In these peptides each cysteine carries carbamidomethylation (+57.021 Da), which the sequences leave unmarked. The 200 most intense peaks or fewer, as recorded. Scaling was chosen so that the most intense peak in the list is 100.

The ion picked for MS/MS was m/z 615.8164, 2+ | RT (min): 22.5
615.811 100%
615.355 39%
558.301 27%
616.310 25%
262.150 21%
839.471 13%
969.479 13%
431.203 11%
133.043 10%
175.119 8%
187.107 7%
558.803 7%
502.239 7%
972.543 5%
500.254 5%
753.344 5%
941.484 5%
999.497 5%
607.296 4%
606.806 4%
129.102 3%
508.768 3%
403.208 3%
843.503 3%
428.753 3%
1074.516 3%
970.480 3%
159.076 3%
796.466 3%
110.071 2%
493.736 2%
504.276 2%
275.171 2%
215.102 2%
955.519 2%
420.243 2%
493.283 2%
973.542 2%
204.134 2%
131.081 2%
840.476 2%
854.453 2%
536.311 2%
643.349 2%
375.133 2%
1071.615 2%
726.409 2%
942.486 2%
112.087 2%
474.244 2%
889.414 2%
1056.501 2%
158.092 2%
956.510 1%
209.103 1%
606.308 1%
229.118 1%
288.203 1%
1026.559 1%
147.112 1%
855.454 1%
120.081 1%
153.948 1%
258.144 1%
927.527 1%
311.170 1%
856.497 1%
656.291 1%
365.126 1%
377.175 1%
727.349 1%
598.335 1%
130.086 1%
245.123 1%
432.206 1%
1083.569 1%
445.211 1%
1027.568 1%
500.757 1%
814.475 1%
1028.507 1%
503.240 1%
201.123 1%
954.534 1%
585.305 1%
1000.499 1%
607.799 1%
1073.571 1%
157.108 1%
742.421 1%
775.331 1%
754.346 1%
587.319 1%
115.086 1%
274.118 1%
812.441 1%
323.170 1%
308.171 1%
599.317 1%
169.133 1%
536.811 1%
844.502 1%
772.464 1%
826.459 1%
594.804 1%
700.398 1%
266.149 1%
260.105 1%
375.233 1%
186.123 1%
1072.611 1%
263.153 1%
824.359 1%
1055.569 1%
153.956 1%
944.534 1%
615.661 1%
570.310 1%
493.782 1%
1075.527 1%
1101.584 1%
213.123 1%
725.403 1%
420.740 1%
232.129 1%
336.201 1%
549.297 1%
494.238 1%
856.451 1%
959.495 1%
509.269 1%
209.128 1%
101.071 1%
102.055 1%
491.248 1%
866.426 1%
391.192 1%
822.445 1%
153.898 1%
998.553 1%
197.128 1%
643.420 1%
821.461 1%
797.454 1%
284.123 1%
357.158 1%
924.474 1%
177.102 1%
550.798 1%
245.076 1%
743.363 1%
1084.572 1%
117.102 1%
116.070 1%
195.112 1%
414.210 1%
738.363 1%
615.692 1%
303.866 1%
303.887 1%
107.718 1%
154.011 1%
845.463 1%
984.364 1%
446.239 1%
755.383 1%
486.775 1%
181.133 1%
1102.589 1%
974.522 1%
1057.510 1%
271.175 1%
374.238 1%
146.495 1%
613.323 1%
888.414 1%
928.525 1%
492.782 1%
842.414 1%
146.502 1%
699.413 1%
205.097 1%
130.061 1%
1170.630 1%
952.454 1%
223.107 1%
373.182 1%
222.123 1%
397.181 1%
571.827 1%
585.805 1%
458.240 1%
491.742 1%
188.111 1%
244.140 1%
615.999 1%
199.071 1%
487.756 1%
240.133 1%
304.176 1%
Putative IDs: {"DVCPVRLESR": "confident, 99%"}
Elemental formula: C50H87N17O17S
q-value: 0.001
Species: Homo sapiens
Precursor neutral mass: 1229.618 Da
Stretches of unproven order: P4-R6
Marked peaks: 175.119 y1 | 262.150 y2 | 391.192 y3 | 504.276 y4 | 856.497 y7 | 428.753 y7^2+ | 508.768 y8^2+ | 558.301 y9^2+ | 215.102 b2 | 375.133 b3 | 727.349 b6 | 969.479 b8 | 157.108 y1-18 | 158.092 y1-17 | 244.140 y2-18 | 245.123 y2-17 | 373.182 y3-18 | 643.349 y5-17 | 742.421 y6-17 | 839.471 y7-17 | 420.243 y7-17^2+ | 999.497 y8-17 | 500.254 y8-17^2+ | 549.297 y9-18^2+ | 952.454 b8-17 | 187.107 a2 | 941.484 a8 | 606.806 p-18^2+ | 607.296 p-17^2+ | 615.811 p^2+ | 169.133 int. PV-28 | 197.128 int. PV | 260.105 int. VC | 357.158 int. VCP | 102.055 immonium E | 112.087 immonium R-17 | 133.043 immonium C(cam) | 188.111 a2 iso1 | 263.153 y2 iso1 | 420.740 y7-17^2+ iso1 | 500.757 y8-17^2+ iso1 | 509.269 y8^2+ iso1 | 558.803 y9^2+ iso1 | 607.799 p-17^2+ iso1 | 616.310 p^2+ iso1 | 840.476 y7-17 iso1 | 942.486 a8 iso1 | 970.480 b8 iso1 | 1000.499 y8-17 iso1

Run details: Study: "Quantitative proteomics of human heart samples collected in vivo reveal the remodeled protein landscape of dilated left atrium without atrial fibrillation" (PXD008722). Source species: Homo sapiens. Tissue homogenized, TCA precipitated, reduced/alkylated, Lys-C/trypsin in-solution digest, C18 SepPak desalting, high-pH reversed-phase prefractionation into 12 fractions; nano-LC C18 1 h gradient, Q Exactive HF, positive ESI, data-dependent Top12 HCD. Sample conditions: material: right atrium biopsy; clinical group: mitral valve regurgitation; fraction: 12. The proteins underwent trypsin digestion. The fragmentation method was HCD.